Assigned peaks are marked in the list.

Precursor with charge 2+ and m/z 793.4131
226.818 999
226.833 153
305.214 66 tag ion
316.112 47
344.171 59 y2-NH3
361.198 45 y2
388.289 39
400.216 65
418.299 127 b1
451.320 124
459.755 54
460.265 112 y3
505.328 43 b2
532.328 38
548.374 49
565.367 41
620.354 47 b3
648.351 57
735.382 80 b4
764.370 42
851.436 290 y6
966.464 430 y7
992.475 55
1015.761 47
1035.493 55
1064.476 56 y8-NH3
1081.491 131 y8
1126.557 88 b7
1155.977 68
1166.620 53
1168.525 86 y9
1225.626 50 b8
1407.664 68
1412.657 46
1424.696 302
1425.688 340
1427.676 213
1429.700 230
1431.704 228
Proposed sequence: (tmtpro)-LSN(deam)DVYEVWR
Estimated confidence: high
Runners-up: none
Formula: C66[13C]7H109N15[15N]2O22
Error: +0.5 ppm
Cleavages seen: 6 of 9
Organism: Bdellovibrio bacteriovorus
Measured neutral mass: 1584.812 Da

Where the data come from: The digesting enzyme was trypsin. MS used: Orbitrap Fusion Lumos.